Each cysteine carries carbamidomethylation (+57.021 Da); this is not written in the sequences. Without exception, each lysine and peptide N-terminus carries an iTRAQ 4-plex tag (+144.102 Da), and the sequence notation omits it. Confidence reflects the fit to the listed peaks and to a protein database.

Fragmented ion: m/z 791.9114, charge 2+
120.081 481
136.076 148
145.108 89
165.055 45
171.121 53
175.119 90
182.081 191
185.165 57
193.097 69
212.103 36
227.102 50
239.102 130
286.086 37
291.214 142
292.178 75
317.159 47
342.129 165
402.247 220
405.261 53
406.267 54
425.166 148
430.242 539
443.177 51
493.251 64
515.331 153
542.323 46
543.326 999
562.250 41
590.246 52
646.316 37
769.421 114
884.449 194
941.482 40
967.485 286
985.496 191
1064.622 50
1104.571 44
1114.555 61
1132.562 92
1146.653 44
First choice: DGLLPEDTFIVGY (near certain, 99%)
Chemical formula: C71[13C]3H111N14[15N]O23
Theoretical neutral mass: 1581.8048 Da
Share of listed intensity explained: 78%
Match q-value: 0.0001
Organism: Mus musculus
Neutral mass: 1581.808 Da
Specificity: one end was not made by the enzyme
Residues the ladder does not order: D1-G2, P5-E6, I10-V11
Annotation: immonium F (120.081); immonium Y (136.076); intact tag (145.108); y1 (182.081); int PE (227.102); y2 (239.102); b2 (317.159); int PED (342.129); a3 (402.247); b3 (430.242); int PEDT (443.177); a4 (515.331); b4 (543.326); int PEDTF (590.246); b6 (769.421); b7 (884.449); b8-H2O (967.485); b8 (985.496); a9 (1104.571); b9-H2O (1114.555); b9 (1132.562)

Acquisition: The biological source of the sample is Mus musculus. Protease for the digest: trypsin. Mass spectrometer: Q Exactive.